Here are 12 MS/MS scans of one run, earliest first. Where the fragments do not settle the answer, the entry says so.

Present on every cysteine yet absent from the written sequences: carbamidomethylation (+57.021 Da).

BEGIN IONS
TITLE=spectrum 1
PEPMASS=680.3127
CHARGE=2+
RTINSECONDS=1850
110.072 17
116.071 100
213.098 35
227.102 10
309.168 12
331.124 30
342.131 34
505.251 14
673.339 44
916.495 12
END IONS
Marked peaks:
110.07 H immonium
116.07 y1
227.10 PE internal
342.13 PED internal
505.25 b6
673.34 b8
Rank 1: GAAHPAPAPEDETP, probability 60%

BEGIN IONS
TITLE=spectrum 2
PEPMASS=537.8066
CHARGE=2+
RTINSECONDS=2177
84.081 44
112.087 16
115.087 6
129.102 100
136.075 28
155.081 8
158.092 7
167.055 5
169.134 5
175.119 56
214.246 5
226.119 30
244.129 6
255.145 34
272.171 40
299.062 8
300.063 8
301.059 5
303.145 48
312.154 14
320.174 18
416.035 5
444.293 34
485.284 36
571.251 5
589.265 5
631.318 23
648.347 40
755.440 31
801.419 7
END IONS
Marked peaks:
112.09 R-NH3 immonium
136.08 Y immonium
158.09 y1-NH3
175.12 y1
303.15 b2-NH3
312.15 PVD internal
320.17 b2
444.29 y4
631.32 b5
755.44 y7
801.42 b7
Rank 1: YRPVDVAVR, probability 99%
Molecular formula: C48H79N15O13
Error: +0.4 ppm
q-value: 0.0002

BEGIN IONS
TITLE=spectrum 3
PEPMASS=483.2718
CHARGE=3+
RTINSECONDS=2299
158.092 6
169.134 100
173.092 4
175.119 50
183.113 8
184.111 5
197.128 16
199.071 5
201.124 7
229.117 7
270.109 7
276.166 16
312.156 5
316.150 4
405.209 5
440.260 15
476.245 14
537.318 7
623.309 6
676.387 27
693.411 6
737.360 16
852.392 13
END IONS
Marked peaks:
158.09 y1-NH3
169.13 a2
173.09 TA internal
175.12 y1
197.13 b2
312.16 b3
316.15 VDT internal
440.26 y4
676.39 y6-NH3
693.41 y6
Rank 1: PVDTATAVPRPPAR, probability 90%
Molecular formula: C63H106N20O19
Error: -0.5 ppm
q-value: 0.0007

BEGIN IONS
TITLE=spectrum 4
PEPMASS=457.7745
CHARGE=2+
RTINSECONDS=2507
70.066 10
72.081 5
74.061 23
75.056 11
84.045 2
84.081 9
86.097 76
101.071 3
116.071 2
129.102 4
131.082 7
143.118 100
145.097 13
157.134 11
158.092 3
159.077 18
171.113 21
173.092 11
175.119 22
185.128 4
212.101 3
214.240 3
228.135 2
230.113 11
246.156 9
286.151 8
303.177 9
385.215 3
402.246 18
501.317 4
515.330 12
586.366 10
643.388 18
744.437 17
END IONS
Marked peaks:
72.08 V immonium
74.06 T immonium
84.05 Q-NH3 immonium
86.10 L/I immonium
101.07 Q immonium
131.08 TG-CO internal
143.12 a2
157.13 AI-CO internal
158.09 y1-NH3
159.08 TG internal
171.11 b2
175.12 y1
185.13 AI internal
212.10 TGA-H2O internal
228.14 VQ internal
230.11 TGA internal
286.15 y2-NH3
303.18 y2
385.22 y3-NH3
402.25 y3
515.33 y4
586.37 y5
643.39 y6
744.44 y7
Rank 1: GITGAIVQR, probability 99%
Molecular formula: C39H71N13O12
Error: -0.1 ppm
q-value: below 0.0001

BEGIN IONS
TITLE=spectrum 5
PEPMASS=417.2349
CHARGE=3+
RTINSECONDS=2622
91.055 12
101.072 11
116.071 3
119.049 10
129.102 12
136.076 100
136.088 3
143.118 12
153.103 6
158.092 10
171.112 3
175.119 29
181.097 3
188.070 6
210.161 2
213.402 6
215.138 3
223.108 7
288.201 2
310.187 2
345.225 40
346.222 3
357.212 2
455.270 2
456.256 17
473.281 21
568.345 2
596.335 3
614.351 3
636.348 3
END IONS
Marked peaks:
101.07 Q immonium
136.08 Y immonium
143.12 IG-CO internal
158.09 y1-NH3
171.11 IG internal
175.12 y1
210.16 b2-H2O
288.20 y2
345.23 y3
357.21 b3
455.27 y4-H2O
456.26 y4-NH3
473.28 y4
596.34 b6-H2O
614.35 b6
636.35 y5
Rank 1: KVEIGSYQGIR, probability 99%
Molecular formula: C55H92N16O17
Error: +0.2 ppm
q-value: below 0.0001

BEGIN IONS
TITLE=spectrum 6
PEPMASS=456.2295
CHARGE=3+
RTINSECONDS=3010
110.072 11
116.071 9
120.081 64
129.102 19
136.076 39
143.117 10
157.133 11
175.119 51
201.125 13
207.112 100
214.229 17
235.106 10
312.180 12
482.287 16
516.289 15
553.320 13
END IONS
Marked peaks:
110.07 H immonium
120.08 F immonium
136.08 Y immonium
175.12 y1
207.11 a2
235.11 b2
312.18 y2
482.29 y4
553.32 y5
Rank 1: SFVETSYAAVHR, probability 90%
Molecular formula: C61H91N17O19
Error: -0.8 ppm
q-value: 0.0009

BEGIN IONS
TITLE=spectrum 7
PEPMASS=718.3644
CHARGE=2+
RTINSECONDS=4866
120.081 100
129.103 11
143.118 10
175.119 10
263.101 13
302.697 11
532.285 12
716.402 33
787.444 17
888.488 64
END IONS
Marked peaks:
120.08 F immonium
175.12 y1
263.10 b2
532.29 y5
716.40 y7
787.44 y8
888.49 y9
Rank 1: FDDGITAALAQSAR, probability 90%
Molecular formula: C61H98N18O22
Error: +2.7 ppm
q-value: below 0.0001

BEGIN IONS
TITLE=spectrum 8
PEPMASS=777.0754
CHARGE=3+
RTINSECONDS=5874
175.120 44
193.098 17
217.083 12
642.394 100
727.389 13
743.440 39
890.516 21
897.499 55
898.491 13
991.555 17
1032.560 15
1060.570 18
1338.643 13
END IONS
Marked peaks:
175.12 y1
217.08 DT internal
642.39 y6
727.39 b7
743.44 y7
890.52 y8
897.50 b9
991.56 y9
1032.56 a10
1060.57 b10
1338.64 b12
Rank 1: TARPMIGLGYYDTFTPSVIAR, probability 90%
Molecular formula: C106H165N27O30S
Error: +4.6 ppm
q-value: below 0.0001

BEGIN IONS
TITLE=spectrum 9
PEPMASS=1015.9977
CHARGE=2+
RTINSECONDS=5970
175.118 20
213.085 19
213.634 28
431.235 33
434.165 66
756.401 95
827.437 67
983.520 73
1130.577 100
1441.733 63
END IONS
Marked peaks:
175.12 y1
213.09 DP internal
431.24 y4
434.17 FGND internal
756.40 y7
827.44 y8
983.52 y10
1130.58 y11
1441.73 y14
Rank 1: GVFGNDPDVFGVAPVEAANR, probability 90%
Molecular formula: C90H135N25O29
Error: -2.4 ppm
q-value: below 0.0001

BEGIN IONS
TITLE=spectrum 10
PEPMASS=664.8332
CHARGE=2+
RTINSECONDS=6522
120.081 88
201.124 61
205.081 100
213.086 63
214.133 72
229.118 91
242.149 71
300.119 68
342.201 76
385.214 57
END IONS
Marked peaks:
201.12 a2
205.08 y2
213.09 PD internal
229.12 b2
242.15 IQ internal
300.12 PDS internal
342.20 b3
Rank 1: IDIQPDSILEDA, probability 90%
Molecular formula: C57H93N13O23
Error: +0.8 ppm
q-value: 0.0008

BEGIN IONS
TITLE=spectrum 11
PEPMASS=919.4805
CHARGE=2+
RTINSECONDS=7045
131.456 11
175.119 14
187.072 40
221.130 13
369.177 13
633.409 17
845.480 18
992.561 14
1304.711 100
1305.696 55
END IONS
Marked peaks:
175.12 y1
187.07 b2
369.18 b4-H2O
633.41 y5
845.48 y7
992.56 y8
1304.71 y12
Rank 1: GEVTFPAGSFPDFVIVR, probability 80%; else GEVTFPAGSFPDFVLVR, probability 10%

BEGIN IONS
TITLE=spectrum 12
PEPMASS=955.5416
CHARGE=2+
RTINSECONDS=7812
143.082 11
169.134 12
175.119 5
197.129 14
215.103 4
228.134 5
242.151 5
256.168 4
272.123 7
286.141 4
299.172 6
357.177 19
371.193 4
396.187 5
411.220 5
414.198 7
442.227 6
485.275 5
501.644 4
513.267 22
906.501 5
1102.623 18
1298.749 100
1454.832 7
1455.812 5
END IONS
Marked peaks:
143.08 b2
169.13 VP-CO internal
175.12 y1
197.13 VP internal
215.10 VD internal
242.15 b3
256.17 VGV internal
272.12 DVG internal
286.14 AVD internal
357.18 b4
371.19 VDVG internal
485.28 a6
513.27 b6
906.50 y8
1102.62 y10
1298.75 y12
1454.83 y14
Rank 1: AAVDVGVPVPVLAASLFER, probability 99%
Molecular formula: C88H144N22O25
Error: +0.7 ppm
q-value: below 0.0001

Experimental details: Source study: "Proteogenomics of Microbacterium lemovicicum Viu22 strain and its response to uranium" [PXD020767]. Source species: Microbacterium sp. LEw-1055. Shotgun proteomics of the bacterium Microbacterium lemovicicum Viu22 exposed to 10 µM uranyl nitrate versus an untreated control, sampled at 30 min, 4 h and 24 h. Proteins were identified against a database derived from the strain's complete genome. Sample conditions: strain: Viu22. enzyme=trypsin. The spectra were recorded on Q Exactive HF.